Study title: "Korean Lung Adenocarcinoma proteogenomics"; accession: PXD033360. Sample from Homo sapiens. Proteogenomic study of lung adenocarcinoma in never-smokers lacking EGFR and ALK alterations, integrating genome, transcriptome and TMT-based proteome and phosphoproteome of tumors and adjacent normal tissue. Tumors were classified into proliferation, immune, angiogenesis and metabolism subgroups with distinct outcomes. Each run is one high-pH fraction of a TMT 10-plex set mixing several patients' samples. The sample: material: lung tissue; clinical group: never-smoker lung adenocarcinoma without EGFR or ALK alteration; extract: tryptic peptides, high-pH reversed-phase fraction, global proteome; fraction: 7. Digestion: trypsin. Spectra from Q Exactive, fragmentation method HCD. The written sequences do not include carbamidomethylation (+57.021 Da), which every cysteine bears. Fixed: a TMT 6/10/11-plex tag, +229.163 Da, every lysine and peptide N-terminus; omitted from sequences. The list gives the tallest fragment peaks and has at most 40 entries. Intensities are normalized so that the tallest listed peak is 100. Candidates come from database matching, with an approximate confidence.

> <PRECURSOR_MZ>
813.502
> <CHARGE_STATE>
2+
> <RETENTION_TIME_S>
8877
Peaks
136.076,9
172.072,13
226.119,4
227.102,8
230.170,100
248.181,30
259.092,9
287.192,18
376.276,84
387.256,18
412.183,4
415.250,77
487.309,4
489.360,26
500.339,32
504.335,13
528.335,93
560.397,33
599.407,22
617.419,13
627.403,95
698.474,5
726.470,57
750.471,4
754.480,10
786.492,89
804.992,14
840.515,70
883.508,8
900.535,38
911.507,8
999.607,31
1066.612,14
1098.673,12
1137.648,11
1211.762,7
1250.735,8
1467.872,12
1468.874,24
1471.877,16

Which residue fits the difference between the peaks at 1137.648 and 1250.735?
Subtraction gives 113.087, which matches the residue mass of leucine or isoleucine (L/I) (113.084).

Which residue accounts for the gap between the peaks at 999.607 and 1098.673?
It works out to 99.066, which fits valine (V) (residue mass 99.068).

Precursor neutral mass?
The value is 1624.989 Da, the product of (m/z − 1.00728) and 2.

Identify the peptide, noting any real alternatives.
GQLVVNPEALK, probability 99%

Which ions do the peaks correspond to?
m/z 227.10: internal PE
m/z 230.17: tag ion
m/z 287.19: b1
m/z 376.28: y1
m/z 387.26: a2
m/z 412.18: internal NPEA
m/z 415.25: b2
m/z 489.36: y2
m/z 500.34: a3
m/z 528.34: b3
m/z 560.40: y3
m/z 599.41: a4
m/z 627.40: b4
m/z 698.47: a5
m/z 726.47: b5
m/z 786.49: y5
m/z 804.99: parent-NH3²⁺
m/z 840.52: b6
m/z 883.51: y6-NH3
m/z 900.54: y6
m/z 999.61: y7
m/z 1066.61: b8
m/z 1098.67: y8
m/z 1137.65: b9
m/z 1211.76: y9
m/z 1250.74: b10

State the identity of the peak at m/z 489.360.
What appears at m/z 489.360 is y2, namely the last 2 residues (LK), charge 1+.